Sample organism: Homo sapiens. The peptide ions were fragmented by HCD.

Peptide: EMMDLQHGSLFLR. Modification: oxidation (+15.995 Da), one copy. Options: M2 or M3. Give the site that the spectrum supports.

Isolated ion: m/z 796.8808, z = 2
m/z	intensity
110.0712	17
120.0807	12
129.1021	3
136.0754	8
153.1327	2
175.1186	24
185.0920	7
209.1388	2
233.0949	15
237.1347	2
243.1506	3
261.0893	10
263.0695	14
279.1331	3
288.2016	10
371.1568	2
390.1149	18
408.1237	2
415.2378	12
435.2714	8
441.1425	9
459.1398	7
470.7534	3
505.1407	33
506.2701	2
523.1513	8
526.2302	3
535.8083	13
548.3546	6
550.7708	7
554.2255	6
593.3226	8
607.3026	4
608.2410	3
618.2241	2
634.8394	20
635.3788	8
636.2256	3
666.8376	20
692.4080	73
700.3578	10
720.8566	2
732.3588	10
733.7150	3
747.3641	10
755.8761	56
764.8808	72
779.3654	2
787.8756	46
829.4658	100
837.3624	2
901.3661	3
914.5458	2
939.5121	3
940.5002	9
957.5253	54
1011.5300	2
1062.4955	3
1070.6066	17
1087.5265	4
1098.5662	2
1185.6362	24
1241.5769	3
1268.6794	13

The site of modification is M3; the peptide is EMM[Oxidation]DLQHGSLFLR. Fits M3, not M2: b2 at 261.0893 and y11++ at 666.8376.

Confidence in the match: 99%
Annotation: 175.12: y1, 288.20: y2, 435.27: y3, 548.35: y4, 635.38: y5, 692.41: y6, 829.47: y7, 415.24: y7++, 957.53: y8, 1070.61: y9, 535.81: y9++, 1185.64: y10, 593.32: y10++, 666.84: y11++, 732.36: y12++, 261.09: b2, 408.12: b3, 523.15: b4, 939.51: y8-H2O, 940.50: y8-NH3, 470.75: y8-NH3++, 1268.68: y11-CH4SO, 634.84: y11-CH4SO++, 700.36: y12-CH4SO++, 390.11: b3-H2O, 505.14: b4-H2O, 618.22: b5-H2O, 233.09: a2, 764.88: prec-CH4SO++, 787.88: prec-H2O++, 263.07: internal-M[Oxidation]D, 110.07: H immonium, 120.08: F immonium